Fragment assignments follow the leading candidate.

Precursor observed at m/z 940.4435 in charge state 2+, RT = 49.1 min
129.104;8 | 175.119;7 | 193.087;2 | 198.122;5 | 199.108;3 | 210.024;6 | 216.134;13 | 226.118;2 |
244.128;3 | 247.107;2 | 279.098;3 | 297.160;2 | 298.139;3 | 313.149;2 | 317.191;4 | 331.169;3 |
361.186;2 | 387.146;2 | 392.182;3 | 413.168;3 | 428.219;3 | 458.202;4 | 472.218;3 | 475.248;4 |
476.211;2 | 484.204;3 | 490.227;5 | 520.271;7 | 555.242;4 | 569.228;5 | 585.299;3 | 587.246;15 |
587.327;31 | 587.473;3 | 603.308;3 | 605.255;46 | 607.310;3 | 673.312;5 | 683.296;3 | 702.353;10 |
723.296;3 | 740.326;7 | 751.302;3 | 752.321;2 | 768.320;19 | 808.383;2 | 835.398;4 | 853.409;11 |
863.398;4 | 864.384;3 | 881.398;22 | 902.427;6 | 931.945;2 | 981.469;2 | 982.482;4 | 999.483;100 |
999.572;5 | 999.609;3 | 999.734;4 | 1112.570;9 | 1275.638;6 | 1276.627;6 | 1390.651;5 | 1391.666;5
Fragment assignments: 175.119 -> y1; 317.191 -> y3; 587.327 -> y6; 702.353 -> y7; 902.427 -> y9; 999.483 -> y10; 1112.570 -> y11; 1275.638 -> y12; 1390.651 -> y13; 490.227 -> b4; 605.255 -> b5; 768.320 -> b6; 881.398 -> b7; 428.219 -> y4-NH3; 981.469 -> y10-H2O; 472.218 -> b4-H2O; 587.246 -> b5-H2O; 751.302 -> b6-NH3; 863.398 -> b7-H2O; 864.384 -> b7-NH3; 247.107 -> a2; 740.326 -> a6; 853.409 -> a7; 931.945 -> precursor-NH3 2+; 198.122 -> int(SK-H2O); 216.134 -> int(SK); 244.128 -> int(KD); 279.098 -> int(DY); 298.139 -> int(PAE); 392.182 -> int(DYI); 413.168 -> int(PAED); 484.204 -> int(PAEDA); 520.271 -> int(KDYI); 555.242 -> int(PAEDAA); 1391.666 -> y13 M+1
Suggested sequence: [Gln->pyro-Glu]-QYSKDYIPAEDAAQAAR - very high
Elemental formula: C82H122N22O29
Monoisotopic mass: 1878.8748 Da
Error: -1.3 ppm
Share of listed intensity explained: 79%
Cleavages seen: 9 of 16

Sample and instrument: The biological source of the sample is Chlamydomonas reinhardtii. Recorded for this sample: strain: CC-503 cw92 mt+; material: cells; extract: nuclear proteins; medium: TAP medium; time: 24 h. The protein sample was treated with trypsin for digestion. Measured on maXis.